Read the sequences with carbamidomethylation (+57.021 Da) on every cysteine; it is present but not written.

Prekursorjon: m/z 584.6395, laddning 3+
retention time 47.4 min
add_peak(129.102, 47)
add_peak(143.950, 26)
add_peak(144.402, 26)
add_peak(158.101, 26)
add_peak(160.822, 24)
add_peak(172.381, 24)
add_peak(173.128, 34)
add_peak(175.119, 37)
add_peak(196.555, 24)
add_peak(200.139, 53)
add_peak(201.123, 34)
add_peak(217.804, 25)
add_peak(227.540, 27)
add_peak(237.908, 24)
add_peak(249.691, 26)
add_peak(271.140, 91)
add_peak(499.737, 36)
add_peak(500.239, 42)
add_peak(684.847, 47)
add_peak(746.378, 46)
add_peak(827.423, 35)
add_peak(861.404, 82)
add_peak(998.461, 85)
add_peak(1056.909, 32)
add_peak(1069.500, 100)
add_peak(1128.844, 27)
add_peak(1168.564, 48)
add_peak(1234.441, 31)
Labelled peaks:
y1 +R 175.119
y6 746.378
y7 +D 861.404
y8 +H 998.461
y8(2+) 499.737
y9 +A 1069.500
y10 +V 1168.564
y12(2+) +TV 684.847
b3 +VGN 271.140
a2 129.102
int(TV-28) 173.128
int(TV) 201.123
y8(2+) M+1 500.239
Proposed peptide: VGNLTVVAHDNENLTR
Match confidence: almost certain
Chemical formula: C73H122N24O26
Error: +0.3 ppm
Cleavages seen: 8 of 15
Order taken from the database: V1-N3, T5-V6, N11-T15

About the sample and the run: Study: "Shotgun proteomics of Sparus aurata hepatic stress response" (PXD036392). The specimen is from Sparus aurata. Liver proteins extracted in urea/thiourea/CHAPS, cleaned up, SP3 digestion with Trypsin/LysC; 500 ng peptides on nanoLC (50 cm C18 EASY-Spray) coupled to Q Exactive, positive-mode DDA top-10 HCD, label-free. The sample: material: liver; trial: net handling; time: 45 days. Protein digestion was performed with trypsin. Instrument | Q Exactive.